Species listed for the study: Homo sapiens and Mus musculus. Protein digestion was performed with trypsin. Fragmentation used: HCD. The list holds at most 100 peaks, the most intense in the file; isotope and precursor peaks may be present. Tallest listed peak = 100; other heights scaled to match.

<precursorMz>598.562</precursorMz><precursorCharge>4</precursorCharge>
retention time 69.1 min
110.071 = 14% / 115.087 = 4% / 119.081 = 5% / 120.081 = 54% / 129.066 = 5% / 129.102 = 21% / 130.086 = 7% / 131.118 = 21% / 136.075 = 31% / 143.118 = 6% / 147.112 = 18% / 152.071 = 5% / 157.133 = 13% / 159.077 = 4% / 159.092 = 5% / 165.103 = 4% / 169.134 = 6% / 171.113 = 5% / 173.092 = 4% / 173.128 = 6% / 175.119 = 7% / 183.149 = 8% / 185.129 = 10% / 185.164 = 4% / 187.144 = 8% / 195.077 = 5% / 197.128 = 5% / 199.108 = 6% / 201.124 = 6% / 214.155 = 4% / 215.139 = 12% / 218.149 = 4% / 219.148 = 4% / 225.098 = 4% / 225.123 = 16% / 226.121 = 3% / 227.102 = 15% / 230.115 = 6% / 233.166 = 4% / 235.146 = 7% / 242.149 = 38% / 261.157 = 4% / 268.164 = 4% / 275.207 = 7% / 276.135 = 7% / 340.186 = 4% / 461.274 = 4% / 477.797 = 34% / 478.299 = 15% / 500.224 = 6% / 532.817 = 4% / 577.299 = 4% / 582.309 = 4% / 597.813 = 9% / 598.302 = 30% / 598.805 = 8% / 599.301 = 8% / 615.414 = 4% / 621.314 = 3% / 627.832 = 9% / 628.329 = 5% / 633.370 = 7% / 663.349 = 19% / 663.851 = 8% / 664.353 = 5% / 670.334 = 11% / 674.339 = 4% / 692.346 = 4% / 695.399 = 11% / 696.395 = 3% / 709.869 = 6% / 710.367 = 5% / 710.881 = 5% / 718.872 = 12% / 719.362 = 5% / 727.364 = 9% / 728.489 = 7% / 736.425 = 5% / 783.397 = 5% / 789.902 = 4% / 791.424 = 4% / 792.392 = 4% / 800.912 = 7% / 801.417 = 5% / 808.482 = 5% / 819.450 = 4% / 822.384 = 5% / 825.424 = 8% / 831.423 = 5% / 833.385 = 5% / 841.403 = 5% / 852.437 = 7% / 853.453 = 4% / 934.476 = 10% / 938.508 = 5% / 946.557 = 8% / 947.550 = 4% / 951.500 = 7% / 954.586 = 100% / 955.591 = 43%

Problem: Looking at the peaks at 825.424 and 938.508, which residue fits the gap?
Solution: Between the peaks lies a gap of 113.084, matching leucine or isoleucine (L/I), for which the residue mass is 113.084.

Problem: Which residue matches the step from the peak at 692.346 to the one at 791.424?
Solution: The residue mass of valine (V) is 99.068, which matches the gap of 99.078.

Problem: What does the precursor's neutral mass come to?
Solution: Result 2390.219 Da; calc: (m/z − 1.00728) × 4.

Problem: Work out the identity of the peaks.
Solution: [(147.11, "y1"), (825.42, "y6"), (938.51, "y7"), (577.30, "y9^2"), (627.83, "y10^2"), (663.35, "y11^2"), (727.36, "y12^2"), (800.91, "y13^2"), (951.50, "y16^2"), (230.12, "b2"), (621.31, "b5"), (692.35, "b6"), (791.42, "b7"), (129.10, "y1-H2O"), (130.09, "y1-NH3"), (340.19, "y5-H2O^2"), (718.87, "y12-NH3^2"), (792.39, "y13-NH3^2"), (674.34, "b6-H2O"), (664.35, "a6"), (110.07, "imm(H)"), (120.08, "imm(F)"), (628.33, "y10^2+i"), (663.85, "y11^2+i"), (801.42, "y13^2+i")]

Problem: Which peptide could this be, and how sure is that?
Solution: TQFLMAVFQATSQIQQHERK
Confidence: 99%

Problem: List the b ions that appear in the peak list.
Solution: b2, b5, b6 and b7.

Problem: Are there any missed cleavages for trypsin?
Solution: Yes, 1; the enzyme did not cut after R19.